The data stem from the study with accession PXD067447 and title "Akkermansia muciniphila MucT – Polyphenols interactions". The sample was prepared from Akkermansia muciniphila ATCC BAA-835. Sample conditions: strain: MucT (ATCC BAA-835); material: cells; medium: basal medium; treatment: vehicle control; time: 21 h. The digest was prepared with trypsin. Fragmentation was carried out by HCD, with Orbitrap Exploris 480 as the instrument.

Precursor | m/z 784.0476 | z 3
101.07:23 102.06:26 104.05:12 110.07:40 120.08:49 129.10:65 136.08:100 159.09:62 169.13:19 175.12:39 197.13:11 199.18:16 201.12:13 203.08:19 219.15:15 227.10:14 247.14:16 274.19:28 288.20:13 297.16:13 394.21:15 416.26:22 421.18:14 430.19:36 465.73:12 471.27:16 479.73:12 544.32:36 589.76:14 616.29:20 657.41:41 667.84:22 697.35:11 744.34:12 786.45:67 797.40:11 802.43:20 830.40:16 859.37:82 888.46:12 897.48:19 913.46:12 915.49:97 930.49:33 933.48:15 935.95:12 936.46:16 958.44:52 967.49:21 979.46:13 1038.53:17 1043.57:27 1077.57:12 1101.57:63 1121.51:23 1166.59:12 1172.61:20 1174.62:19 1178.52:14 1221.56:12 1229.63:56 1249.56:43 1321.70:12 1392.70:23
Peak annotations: 101.07 = a1; 102.06 = E immonium; 104.05 = M immonium; 136.08 = Y immonium; 159.09 = W immonium; 175.12 = y1; 203.08 = internal AM; 288.20 = y2; 416.26 = y3; 421.18 = b7-H2O^2+; 430.19 = b7^2+; 479.73 = b8^2+; 544.32 = y4; 589.76 = b10^2+; 616.29 = b5; 657.41 = y5; 744.34 = b6; 786.45 = y6; 859.37 = b7; 897.48 = y7-H2O; 915.49 = y7; 958.44 = b8; 1101.57 = y8; 1121.51 = b9; 1172.61 = y9; 1178.52 = b10; 1221.56 = a11; 1229.63 = y10; 1249.56 = b11; 1392.70 = y11
Best match: QREAMQDVYGAWEELQQLR
Estimated confidence: firm, 99%
PTMs: none
Elemental formula: C101H156N30O33S
Calculated monoisotopic mass: 2349.1172 Da
Precursor mass error: +1.6 ppm
Intensity explained: 62%
Bond coverage: 14 of 18
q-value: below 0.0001
Observed mass: 2349.121 Da